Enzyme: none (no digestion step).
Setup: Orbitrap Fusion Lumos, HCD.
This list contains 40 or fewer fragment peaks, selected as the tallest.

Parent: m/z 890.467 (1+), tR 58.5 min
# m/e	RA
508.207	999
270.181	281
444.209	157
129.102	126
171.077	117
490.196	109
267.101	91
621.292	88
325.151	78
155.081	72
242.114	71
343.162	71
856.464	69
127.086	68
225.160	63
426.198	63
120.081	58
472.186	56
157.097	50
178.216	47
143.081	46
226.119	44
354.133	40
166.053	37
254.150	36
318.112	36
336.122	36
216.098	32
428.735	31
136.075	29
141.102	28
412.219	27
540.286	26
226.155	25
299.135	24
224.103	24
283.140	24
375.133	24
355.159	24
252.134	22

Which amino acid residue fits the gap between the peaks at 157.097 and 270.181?
Delta = 113.084; match: leucine or isoleucine (L/I) (residue mass 113.084).

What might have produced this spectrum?
GVLLPGSTM[+15.9949]
Estimated probability: 99%

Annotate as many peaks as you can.
166.05 y1 | 267.10 y2 | 354.13 y3 | 508.21 y5 | 621.29 y6 | 157.10 b2 | 270.18 b3 | 336.12 y3-H2O | 444.21 y5-CH4SO | 490.20 y5-H2O | 129.10 a2 | 127.09 int. PG-CO | 155.08 int. PG | 224.10 int. PGS-H2O | 242.11 int. PGS | 343.16 int. PGST

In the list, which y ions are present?
y1, y2, y3, y5 and y6.

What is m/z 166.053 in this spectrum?
Assignment for m/z 166.053: y1, i.e. the last residue (M), charge 1+.